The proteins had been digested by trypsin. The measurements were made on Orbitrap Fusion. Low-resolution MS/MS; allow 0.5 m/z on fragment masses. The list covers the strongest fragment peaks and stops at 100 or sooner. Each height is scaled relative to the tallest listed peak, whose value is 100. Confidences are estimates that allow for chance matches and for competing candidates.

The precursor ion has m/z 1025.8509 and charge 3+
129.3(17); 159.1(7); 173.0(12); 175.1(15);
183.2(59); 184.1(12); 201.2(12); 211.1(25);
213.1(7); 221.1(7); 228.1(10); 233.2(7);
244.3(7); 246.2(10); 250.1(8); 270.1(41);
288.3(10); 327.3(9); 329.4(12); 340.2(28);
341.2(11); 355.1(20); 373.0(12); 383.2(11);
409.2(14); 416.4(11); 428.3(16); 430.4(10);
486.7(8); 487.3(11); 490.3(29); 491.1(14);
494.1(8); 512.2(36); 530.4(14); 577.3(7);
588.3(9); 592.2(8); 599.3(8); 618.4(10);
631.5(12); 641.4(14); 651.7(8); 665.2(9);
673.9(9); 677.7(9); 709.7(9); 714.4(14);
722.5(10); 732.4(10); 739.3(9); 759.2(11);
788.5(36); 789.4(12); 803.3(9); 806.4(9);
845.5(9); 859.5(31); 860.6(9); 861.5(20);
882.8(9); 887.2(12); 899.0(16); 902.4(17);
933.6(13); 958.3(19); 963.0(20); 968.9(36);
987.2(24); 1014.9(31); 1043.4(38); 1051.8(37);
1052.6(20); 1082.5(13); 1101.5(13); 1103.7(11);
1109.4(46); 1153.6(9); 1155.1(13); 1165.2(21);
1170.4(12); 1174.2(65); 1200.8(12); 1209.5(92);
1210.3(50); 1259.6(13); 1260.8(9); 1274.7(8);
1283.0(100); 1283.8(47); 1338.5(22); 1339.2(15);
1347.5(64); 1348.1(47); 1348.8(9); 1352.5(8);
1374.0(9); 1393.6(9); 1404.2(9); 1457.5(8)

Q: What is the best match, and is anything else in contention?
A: GDPIEFAEDEGIRANTTAESLAGLKPAFR - 0.99

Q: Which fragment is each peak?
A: 175.1 y1, 490.3 y4, 618.4 y5, 788.5 y7, 859.5 y8, 530.4 y10 2+, 1259.6 y12, 987.2 y19 2+, 1051.8 y20 2+, 1209.5 y23 2+, 1283.0 y24 2+, 1347.5 y25 2+, 173.0 b2, 270.1 b3, 383.2 b4, 512.2 b5, 714.4 y6-NH3, 355.1 a4, 430.4 y8 2+ or b8 2+, 1109.4 y21 2+ or b21 2+, 789.4 y7 iso1, 860.6 y8 iso1, 1260.8 y12 iso1

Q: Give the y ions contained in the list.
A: y1, y4, y5, y7, y8, y10, y12, y19, y20, y23, y24 and y25.

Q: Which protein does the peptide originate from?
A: Probable acetyl-CoA acetyltransferase (MSMEG_4920, A0R1Y7), residues 205 to 233.

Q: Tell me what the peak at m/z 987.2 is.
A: Peak m/z 987.2 -> y19 2+: the last 19 residues (GIRANTTAESLAGLKPAFR), charge 2+.

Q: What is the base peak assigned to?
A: At m/z 1283.0 the ion is y24 2+, which denotes the last 24 residues (FAEDEGIRANTTAESLAGLKPAFR), charge 2+.